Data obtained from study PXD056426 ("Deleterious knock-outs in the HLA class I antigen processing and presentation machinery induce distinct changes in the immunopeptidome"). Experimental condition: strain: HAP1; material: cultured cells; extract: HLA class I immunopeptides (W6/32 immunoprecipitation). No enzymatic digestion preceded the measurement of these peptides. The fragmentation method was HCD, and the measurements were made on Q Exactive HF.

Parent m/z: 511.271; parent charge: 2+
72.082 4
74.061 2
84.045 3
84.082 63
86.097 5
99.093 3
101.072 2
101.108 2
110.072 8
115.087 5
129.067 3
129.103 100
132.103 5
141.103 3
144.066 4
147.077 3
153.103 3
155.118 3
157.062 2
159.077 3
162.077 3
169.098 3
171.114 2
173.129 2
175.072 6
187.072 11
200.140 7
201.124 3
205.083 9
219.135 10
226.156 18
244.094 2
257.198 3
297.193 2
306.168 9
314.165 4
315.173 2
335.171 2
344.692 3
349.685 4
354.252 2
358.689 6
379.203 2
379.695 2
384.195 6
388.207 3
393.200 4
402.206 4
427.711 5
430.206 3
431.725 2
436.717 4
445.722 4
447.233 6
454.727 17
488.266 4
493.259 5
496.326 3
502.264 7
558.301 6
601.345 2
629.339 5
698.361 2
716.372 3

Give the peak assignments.
132.103: y1+ +L
219.135: y2+ +S
306.168: y3+ +S
393.200: y4+ +S
430.206: b4+
558.301: b5+ +K
629.339: b6+ +A
315.173: b6++
716.372: b7+ +S
358.689: b7++
402.206: b8++ +S
445.722: b9++ +S
201.124: y2-H2O+
698.361: b7-H2O+
349.685: b7-H2O++
436.717: b9-H2O++
601.345: a6+
502.264: p-H2O++
84.045: immonium E-H2O
84.082: immonium K-NH3
86.097: immonium L/I
101.108: immonium K

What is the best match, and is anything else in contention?
* RESGKASSSL | 99%